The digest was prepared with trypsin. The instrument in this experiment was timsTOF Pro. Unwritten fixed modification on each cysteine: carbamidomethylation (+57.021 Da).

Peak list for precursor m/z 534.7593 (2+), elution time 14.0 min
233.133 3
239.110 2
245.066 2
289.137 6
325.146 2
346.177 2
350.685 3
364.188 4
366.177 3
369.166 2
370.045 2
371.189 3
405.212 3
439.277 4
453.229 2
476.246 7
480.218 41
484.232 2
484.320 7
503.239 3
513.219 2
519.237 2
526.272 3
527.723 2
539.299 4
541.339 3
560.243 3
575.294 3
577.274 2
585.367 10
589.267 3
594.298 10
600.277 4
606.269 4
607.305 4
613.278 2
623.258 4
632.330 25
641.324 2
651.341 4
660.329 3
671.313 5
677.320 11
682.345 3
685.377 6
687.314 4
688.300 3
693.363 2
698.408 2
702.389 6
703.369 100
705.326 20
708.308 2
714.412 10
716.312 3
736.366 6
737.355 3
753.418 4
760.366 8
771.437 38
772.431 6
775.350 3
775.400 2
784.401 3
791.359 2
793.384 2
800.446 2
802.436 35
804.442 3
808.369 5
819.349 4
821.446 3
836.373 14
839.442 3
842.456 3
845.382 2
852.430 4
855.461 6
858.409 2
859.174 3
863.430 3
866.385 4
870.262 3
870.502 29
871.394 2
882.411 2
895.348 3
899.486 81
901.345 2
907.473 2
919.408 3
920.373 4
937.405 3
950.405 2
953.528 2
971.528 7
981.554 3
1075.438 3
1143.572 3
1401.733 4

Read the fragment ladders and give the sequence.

Precursor m/z = 534.7593, charge = 2+, neutral mass = 1067.504 Da.

Start at 1.007 (a proton) and follow the b series from the N-terminus:
b(n) 366.177: +365.170 = a gap (residues unknown)
b(n) 480.218: +114.041 = N
b(n) 577.274: +97.056 = P
b(n) 705.326: +128.052 = Q
b(n) 836.373: +131.047 = M
b(n) 937.405: +101.032 = T
Interval from the last b ion to the full peptide (MH+ less H2O): 113.10 = L/I

Partial sequence: (365.170 Da)NPQMTL. Leu and Ile weigh the same, so both are written L.

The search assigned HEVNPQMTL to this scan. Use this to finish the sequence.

365.170: HEV, 365.170 by calculation
The peptide's calculated mass is 1067.507 Da.

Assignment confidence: 0.99
Annotation: 480.218: b4, 705.326: b6, 836.373: b7, 289.137: b5++, 808.369: a7, 687.314: b6-H2O, 819.349: b7-NH3, 364.188: y3, 920.373: b8-NH3, 937.405: b8, 366.177: b3, 688.300: b6-NH3, 784.401: y7-H2O, 919.408: b8-H2O, 560.243: b5-NH3, 239.110: a2, 346.177: y3-H2O, 577.274: b5